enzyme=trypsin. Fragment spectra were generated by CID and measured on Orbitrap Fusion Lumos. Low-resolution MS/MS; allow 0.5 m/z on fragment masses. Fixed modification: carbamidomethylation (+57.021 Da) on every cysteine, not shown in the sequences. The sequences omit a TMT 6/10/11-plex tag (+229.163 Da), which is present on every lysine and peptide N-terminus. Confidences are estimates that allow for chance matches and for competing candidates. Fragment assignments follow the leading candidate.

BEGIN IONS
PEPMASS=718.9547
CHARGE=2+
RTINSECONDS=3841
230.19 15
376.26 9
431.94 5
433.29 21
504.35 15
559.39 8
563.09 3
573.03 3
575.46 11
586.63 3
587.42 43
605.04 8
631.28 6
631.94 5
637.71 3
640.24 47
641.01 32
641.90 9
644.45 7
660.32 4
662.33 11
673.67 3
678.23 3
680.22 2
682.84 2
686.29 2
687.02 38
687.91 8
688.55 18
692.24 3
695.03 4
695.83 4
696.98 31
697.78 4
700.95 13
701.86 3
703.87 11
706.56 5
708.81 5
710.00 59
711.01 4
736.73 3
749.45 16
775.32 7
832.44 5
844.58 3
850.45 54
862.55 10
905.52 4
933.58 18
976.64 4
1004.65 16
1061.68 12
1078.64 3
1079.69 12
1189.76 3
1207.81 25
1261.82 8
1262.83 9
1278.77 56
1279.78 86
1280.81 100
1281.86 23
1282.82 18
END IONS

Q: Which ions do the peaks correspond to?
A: y1 = 376.26, y2 = 433.29, y3 = 504.35, y4 = 575.46, y5 = 662.33, y6 = 749.45, y7 = 850.45, b1 = 587.42, b2 = 688.55, b4 = 862.55, b5 = 933.58, b6 = 1004.65, b7 = 1061.68, y5-H2O = 644.45, y7-H2O = 832.44, b4-H2O = 844.58, a1 = 559.39, a5 = 905.52, a6 = 976.64, prec-H2O^2 = 710.00

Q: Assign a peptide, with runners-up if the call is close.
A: KTSSAAGK
Est. probability: 99%
Runners-up: nothing close